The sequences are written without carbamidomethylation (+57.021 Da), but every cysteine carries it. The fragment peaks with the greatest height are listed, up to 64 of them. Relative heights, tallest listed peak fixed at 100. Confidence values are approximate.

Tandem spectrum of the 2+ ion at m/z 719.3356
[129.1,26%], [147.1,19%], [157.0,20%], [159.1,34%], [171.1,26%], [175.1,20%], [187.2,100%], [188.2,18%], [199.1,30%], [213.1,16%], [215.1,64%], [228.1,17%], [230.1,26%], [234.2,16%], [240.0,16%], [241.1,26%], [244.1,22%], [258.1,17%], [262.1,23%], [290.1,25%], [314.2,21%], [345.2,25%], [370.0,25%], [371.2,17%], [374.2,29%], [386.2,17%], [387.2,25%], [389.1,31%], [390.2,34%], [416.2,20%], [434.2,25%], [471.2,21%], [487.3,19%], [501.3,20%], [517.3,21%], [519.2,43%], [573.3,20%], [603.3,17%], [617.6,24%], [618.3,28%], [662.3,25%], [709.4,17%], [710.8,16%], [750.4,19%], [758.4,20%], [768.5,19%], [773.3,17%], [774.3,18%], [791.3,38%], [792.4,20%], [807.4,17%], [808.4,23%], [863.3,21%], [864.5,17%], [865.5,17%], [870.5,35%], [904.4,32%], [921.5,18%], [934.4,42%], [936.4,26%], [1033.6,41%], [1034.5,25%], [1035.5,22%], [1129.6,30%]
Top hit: QEEFLENNWTK
Probability correct: 99%
Molecular formula: C64H92N16O22; Mass error: -0.4 ppm; Matched intensity: 28%; Cleavages seen: 7 of 10; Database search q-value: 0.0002; Protein match: Cupin 4 (Tery_3032, Q10ZZ1); Position in protein: 13-23; Species: Trichodesmium erythraeum; Order not shown by the fragments: Q1-E2, W9-T10
What each peak is:
y1-H2O+: 129.1
y1+: 147.1
Imm-W: 159.1
a2+ or y2-H2O+: 230.1
b2-H2O+: 240.0
b2-NH3+: 241.1
b2+: 258.1
b3-NH3+: 370.0
b3+: 387.2
y3-H2O+: 416.2
y3+: 434.2
b4-NH3+ or y8-H2O++: 517.3
y5+: 662.3
b6-H2O+: 758.4
y6-H2O+: 773.3
y6-NH3+: 774.3
y6+: 791.3
y6+ isotope: 792.4
y7+: 904.4

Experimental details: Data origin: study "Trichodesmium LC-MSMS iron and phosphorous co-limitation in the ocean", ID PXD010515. Sample origin: Trichodesmium erythraeum IMS101. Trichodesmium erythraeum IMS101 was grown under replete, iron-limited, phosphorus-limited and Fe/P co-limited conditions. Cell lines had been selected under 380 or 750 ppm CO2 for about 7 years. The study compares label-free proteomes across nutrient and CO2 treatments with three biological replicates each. Experimental condition: strain: IMS101. Proteolytic enzyme: trypsin. MS instrument: Orbitrap Fusion. MS2 resolution: low (0.5 m/z tolerance).